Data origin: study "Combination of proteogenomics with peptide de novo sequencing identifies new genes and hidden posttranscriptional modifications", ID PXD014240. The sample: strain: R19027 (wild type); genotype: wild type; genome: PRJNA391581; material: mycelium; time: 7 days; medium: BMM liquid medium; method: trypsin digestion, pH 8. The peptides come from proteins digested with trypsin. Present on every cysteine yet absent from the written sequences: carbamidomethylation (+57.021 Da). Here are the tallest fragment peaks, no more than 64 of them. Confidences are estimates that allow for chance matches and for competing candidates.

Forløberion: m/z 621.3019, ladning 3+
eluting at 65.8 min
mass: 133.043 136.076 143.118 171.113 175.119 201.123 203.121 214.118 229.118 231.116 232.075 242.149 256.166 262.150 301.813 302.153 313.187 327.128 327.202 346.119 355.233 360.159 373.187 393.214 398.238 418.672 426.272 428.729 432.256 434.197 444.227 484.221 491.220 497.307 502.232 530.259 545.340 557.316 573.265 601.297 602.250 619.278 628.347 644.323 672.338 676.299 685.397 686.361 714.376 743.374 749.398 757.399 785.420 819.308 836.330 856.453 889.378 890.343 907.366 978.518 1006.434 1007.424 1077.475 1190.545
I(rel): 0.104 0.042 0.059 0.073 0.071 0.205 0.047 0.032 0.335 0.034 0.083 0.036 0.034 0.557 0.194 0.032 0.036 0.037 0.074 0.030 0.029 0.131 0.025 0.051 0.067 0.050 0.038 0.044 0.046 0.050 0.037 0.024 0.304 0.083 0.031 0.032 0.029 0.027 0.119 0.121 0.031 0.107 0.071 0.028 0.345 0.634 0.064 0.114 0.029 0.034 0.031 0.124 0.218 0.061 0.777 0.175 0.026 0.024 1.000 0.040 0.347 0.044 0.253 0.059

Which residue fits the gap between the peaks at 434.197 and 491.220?
Gap 57.023: glycine (G), residue mass 57.021.

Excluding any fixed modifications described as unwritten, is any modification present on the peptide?
No modification to report.

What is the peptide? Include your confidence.
* VEMVAAALAVACGQGGDSR [very high, 99%]

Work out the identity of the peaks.
133.043: imm. C(cam), 143.118: int. VA-CO, 171.113: int. VA, 175.119: y1, 201.123: a2, 203.121: int. MV-CO, 214.118: int. AAA, 229.118: b2, 231.116: int. MV, 232.075: int. AC, 242.149: int. VAA, 256.166: int. AAL, 262.150: y2, 302.153: int. MVA, 313.187: int. VAAA, 327.202: int. AAAL, 346.119: int. CGQ, 355.233: int. ALAV, 360.159: b3, 373.187: int. MVAA, 418.672: y8²⁺, 434.197: y4, 491.220: y5, 530.259: b5, 601.297: b6, 602.250: y6-NH3, 619.278: y6, 672.338: b7, 676.299: y7, 785.420: b8, 819.308: y8-NH3, 836.330: y8, 856.453: b9, 890.343: y9-NH3, 907.366: y9, 1006.434: y10, 1077.475: y11, 1190.545: y12